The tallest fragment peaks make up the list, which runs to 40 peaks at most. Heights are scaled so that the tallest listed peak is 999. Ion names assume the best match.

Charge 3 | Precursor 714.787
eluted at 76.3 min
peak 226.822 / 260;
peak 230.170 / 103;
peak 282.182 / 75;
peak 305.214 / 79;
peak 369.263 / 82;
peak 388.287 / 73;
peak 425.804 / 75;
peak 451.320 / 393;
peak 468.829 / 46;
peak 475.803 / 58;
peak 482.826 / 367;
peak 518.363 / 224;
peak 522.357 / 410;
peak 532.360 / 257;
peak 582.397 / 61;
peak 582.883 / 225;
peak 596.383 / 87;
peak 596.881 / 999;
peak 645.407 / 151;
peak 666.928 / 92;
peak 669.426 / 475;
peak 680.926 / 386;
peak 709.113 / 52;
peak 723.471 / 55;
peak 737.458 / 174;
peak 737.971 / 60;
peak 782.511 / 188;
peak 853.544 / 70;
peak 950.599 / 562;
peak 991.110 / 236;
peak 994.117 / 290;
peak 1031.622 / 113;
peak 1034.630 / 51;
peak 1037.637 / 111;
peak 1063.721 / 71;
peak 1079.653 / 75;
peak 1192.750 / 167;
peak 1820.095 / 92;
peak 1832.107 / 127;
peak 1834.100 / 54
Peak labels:
282.182: int PAL
305.214: intact tag
369.263: b1++
425.804: b2++
451.320: y1+
475.803: y6++
482.826: b3++
522.357: y2+
532.360: b4++
596.881: b5++
645.407: b6++
669.426: y3+
680.926: b7++
709.113: prec-NH3+++
782.511: y4+
853.544: y5+
950.599: y6+
1063.721: b4+
1192.750: b5+
Hits:
  (+304.21)-K(+304.21)LNVEPALFAK(+304.21): confident, 99%
Modifications: a TMTpro tag on the N-terminus, a TMTpro tag on K1 and a TMTpro tag on K11 | Chemical formula: C82[13C]21H171N17[15N]6O24 | Protein match: Molybdopterin oxidoreductase, iron-sulfur binding subunit (hmoA, Q6MML9) | Location: 349-359 | Taxon: Bdellovibrio bacteriovorus | Neutral mass: 2141.339 Da | Order not fixed by the main ion series: none

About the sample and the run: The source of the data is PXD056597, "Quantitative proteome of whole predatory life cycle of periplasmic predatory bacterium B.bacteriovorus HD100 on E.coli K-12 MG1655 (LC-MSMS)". Origin (species): Bdellovibrio bacteriovorus HD100. Sample details: strain: HD100 and K-12 MG1655; material: cell pellet; genotype: wild type; medium: Ca/HEPES buffer. Proteins were proteolysed with trypsin. The mass spectrometer was Orbitrap Fusion Lumos.